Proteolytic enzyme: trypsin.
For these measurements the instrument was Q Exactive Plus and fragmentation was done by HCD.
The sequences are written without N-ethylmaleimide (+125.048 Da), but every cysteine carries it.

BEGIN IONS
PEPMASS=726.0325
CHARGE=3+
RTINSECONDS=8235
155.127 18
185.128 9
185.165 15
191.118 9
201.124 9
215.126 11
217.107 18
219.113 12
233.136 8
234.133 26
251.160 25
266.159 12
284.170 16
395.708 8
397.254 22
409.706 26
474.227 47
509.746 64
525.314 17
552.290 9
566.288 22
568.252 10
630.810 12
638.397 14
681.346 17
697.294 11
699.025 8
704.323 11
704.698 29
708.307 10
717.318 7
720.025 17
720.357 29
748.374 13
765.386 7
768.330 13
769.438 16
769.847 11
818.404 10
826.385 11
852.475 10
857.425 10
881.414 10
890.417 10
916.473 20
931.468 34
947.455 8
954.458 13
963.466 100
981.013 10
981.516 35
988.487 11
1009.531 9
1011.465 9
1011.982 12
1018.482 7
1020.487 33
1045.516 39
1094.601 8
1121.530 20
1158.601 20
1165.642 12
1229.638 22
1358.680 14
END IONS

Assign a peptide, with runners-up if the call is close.
K[Label:13C(6)15N(2)]NPDAFHEAIEM[Oxidation]MLQLEK[Label:13C(6)15N(2)] (0.98)

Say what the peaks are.
155.127 (y1); 185.128 (int AI); 191.118 (int AF-CO); 219.113 (int AF); 234.133 (b2-NH3); 251.160 (b2); 266.159 (y2-H2O); 284.170 (y2); 397.254 (y3); 409.706 (b7^2); 474.227 (b8^2); 509.746 (b9^2); 525.314 (y4); 566.288 (b10^2); 568.252 (int PDAFH); 630.810 (b11^2); 638.397 (y5); 681.346 (b6); 697.294 (int PDAFHE); 704.323 (b12^2); 704.698 (prec-CH4SO^3); 720.025 (prec-H2O^3); 720.357 (prec-NH3^3); 748.374 (y12^2); 769.438 (y6); 769.847 (b13^2); 818.404 (b7); 826.385 (b14^2); 852.475 (y7-CH4SO); 857.425 (y14^2); 881.414 (b15-H2O^2); 890.417 (b15^2); 916.473 (y7); 931.468 (y16-CH4SO^2); 947.455 (b8); 954.458 (y16-H2O^2); 963.466 (y16^2); 981.516 (y8-CH4SO); 988.487 (y17-CH4SO^2); 1011.982 (y17-NH3^2); 1018.482 (b9); 1020.487 (y17^2); 1045.516 (y8); 1094.601 (y9-CH4SO); 1158.601 (y9); 1165.642 (y10-CH4SO); 1229.638 (y10); 1358.680 (y11)

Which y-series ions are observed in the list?
y1, y2, y3, y4, y5, y6, y7, y8, y9, y10, y11, y12, y14, y16 and y17.

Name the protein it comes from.
GH11341p (Rpn5, Q9V3Z4), residues 35 to 52.

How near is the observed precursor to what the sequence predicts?
Referenced to the computed m/z of 726.0298, the error is +3.7 ppm.

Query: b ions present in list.
b2, b6, b7, b8, b9, b10, b11, b12, b13, b14 and b15.